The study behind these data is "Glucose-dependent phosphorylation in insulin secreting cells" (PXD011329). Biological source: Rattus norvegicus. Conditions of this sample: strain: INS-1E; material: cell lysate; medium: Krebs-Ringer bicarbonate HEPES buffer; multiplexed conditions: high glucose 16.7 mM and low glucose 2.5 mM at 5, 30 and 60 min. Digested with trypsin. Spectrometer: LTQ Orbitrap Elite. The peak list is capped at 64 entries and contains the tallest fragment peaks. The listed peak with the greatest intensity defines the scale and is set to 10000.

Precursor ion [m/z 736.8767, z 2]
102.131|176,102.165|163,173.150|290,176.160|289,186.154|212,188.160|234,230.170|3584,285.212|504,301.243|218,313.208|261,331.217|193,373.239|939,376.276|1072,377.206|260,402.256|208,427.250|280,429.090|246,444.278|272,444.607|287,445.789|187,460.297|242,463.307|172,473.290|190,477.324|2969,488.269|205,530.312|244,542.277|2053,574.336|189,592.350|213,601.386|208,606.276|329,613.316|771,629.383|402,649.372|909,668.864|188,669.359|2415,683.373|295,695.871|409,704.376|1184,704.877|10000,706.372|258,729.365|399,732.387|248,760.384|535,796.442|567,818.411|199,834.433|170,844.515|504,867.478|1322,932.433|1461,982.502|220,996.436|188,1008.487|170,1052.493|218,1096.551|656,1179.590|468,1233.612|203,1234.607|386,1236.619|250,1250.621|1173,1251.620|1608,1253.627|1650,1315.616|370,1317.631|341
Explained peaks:
  376.276 y1 +K[TMT6plex]
  477.324 y2 +T
  592.350 y3 +D
  649.372 y4 +G
  796.442 y5 +F
  867.478 y6 +A
  982.502 y7 +D
  1096.551 y8 +N
  377.206 b1 +[TMT6plex]-M[Oxidation]
  606.276 b3 +ND
  996.436 b7
  460.297 y2-NH3
  574.336 y3-H2O
  427.250 b2-CH4SO
  542.277 b3-CH4SO
  613.316 b4-CH4SO
  760.384 b5-CH4SO
  932.433 b7-CH4SO
  704.877 precursor-CH4SO 2+
  230.170 intact tag
Candidate: [TMT6plex]-M[Oxidation]NDAFGDTK[TMT6plex] (99%)
Modifications: a TMT 6/10/11-plex tag on the N-terminus, oxidation on M1 and a TMT 6/10/11-plex tag on K9
Formula: C57[13C]8H103N13[15N]2O21S
Calculated monoisotopic mass: 1471.7383 Da
Precursor error: +0.4 ppm
Explained intensity: 59%
Order taken from the database: none